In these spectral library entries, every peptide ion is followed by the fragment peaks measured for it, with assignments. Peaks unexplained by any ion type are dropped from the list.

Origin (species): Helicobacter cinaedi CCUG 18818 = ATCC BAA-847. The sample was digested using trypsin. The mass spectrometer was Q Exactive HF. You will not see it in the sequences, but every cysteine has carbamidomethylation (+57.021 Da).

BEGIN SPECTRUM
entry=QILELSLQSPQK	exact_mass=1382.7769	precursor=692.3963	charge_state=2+
m/z | Intensität | Zuordnung
101.071 | 14 | a1
129.103 | 29 | y1-H2O
130.086 | 13 | y1-NH3
147.113 | 23 | y1
157.097 | 23 | internal SP-CO
185.092 | 23 | internal SP
201.123 | 9 | internal LS
214.155 | 100 | a2
215.139 | 16 | internal LE-CO
224.139 | 26 | b2-H2O
225.123 | 9 | b2-NH3
226.119 | 27 | internal PQ
242.150 | 44 | b2
243.134 | 43 | internal LE
258.145 | 11 | y2-NH3
337.225 | 12 | b3-H2O
338.207 | 30 | b3-NH3
355.233 | 9 | b3
372.224 | 85 | y3
459.257 | 51 | y4
466.266 | 23 | b4-H2O
467.252 | 18 | b4-NH3
484.277 | 9 | b4
570.288 | 15 | y5-NH3
587.317 | 20 | y5
666.380 | 8 | b6-H2O
683.390 | 23 | precursor-H2O++
700.396 | 26 | y6
787.431 | 78 | y7
900.514 | 57 | y8
1011.546 | 11 | y9-H2O
1029.561 | 41 | y9
1142.643 | 66 | y10
END SPECTRUM
P(correct): 99%

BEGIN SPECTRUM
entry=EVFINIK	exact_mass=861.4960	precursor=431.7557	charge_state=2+
m/z | Intensität | Zuordnung
102.055 | 4 | a1
120.081 | 100 | immonium F
129.102 | 25 | y1-H2O
130.086 | 15 | y1-NH3
147.113 | 30 | y1
200.139 | 19 | internal IN-CO
201.123 | 54 | a2
211.107 | 8 | b2-H2O
219.149 | 11 | internal VF-CO
228.134 | 18 | internal IN
229.117 | 6 | b2
233.165 | 30 | internal FI-CO
242.186 | 5 | y2-H2O
244.166 | 3 | y4++
247.145 | 2 | internal VF
260.197 | 37 | y2
261.159 | 14 | internal FI
317.699 | 4 | y5++
341.219 | 2 | internal INI
357.212 | 11 | y3-NH3
374.239 | 38 | y3
470.298 | 2 | y4-NH3
487.324 | 35 | y4
634.392 | 37 | y5
END SPECTRUM
P(correct): 99%

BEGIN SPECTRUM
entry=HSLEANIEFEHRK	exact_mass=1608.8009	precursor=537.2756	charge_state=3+
m/z | Intensität | Zuordnung
102.055 | 21 | immonium E
110.072 | 99 | immonium H
120.081 | 37 | immonium F
129.102 | 45 | y1-H2O
130.087 | 7 | y1-NH3
147.113 | 9 | y1
173.128 | 21 | internal SL-CO
183.113 | 6 | internal SL-H2O
186.087 | 10 | internal AN
197.103 | 6 | a2
201.123 | 16 | internal SL
215.138 | 8 | internal LE-CO
220.639 | 9 | y3++
225.098 | 35 | b2
243.133 | 10 | internal LE
276.157 | 5 | y4-H2O++
294.167 | 6 | internal HR
303.214 | 11 | y2
330.167 | 7 | internal SLE
338.184 | 12 | b3
358.695 | 19 | y5++
414.215 | 12 | y6-H2O++
423.211 | 6 | y6++
440.274 | 53 | y3
449.215 | 6 | b4-H2O
467.224 | 35 | b4
520.252 | 12 | b5-H2O
531.264 | 7 | precursor-H2O+++
569.317 | 29 | y4
624.314 | 11 | a6
634.293 | 19 | b6-H2O
652.305 | 100 | b6
716.383 | 90 | y5
736.878 | 5 | y12++
765.388 | 18 | b7
827.415 | 18 | y6-H2O
845.426 | 75 | y6
894.430 | 9 | b8
958.515 | 13 | y7
1072.557 | 8 | y8
1143.586 | 6 | y9
1272.622 | 5 | y10
END SPECTRUM
P(correct): 99%

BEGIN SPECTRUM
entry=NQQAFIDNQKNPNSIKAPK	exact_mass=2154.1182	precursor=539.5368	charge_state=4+
m/z | Intensität | Zuordnung
101.071 | 17 | immonium Q
120.081 | 67 | immonium F
129.102 | 100 | y1-H2O
130.086 | 18 | y1-NH3
147.112 | 37 | y1
226.081 | 30 | b2-NH3
226.156 | 10 | y2-H2O
243.109 | 29 | b2
244.166 | 49 | y2
315.204 | 20 | y3
427.757 | 15 | y8++
443.294 | 12 | y4
548.824 | 14 | y10++
589.284 | 21 | b5
643.414 | 10 | y6
669.873 | 12 | y12++
727.387 | 40 | y13++
757.455 | 13 | y7
775.414 | 9 | y14-NH3++
854.513 | 36 | y8
968.546 | 15 | y9
END SPECTRUM
P(correct): 99%